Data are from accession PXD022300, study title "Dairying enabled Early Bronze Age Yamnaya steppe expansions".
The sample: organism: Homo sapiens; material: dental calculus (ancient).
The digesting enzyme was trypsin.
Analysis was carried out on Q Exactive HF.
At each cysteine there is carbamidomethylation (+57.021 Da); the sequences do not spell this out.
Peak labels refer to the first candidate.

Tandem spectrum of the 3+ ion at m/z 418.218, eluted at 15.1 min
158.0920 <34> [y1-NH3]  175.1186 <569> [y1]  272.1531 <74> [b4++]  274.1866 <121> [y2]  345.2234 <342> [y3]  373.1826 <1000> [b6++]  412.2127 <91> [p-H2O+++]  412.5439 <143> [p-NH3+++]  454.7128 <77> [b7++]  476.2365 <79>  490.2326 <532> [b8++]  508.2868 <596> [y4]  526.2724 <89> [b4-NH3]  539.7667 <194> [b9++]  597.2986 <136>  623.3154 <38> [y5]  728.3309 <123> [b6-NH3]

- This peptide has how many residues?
  It has 10 residues.

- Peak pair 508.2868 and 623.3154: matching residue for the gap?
  The distance between the peaks is 115.0286, which fits the residue mass of aspartate (D), 115.0269.

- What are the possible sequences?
  RRTESDYAVR, firm

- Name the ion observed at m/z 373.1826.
  The peak at m/z 373.1826 is b6++: the first 6 residues (RRTESD), charge 2+.

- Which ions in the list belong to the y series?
  y1, y2, y3, y4 and y5.

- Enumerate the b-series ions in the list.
  b4, b6, b7, b8 and b9.

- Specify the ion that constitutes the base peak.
  m/z 373.1826 is due to b6++, that is, the first 6 residues (RRTESD), charge 2+.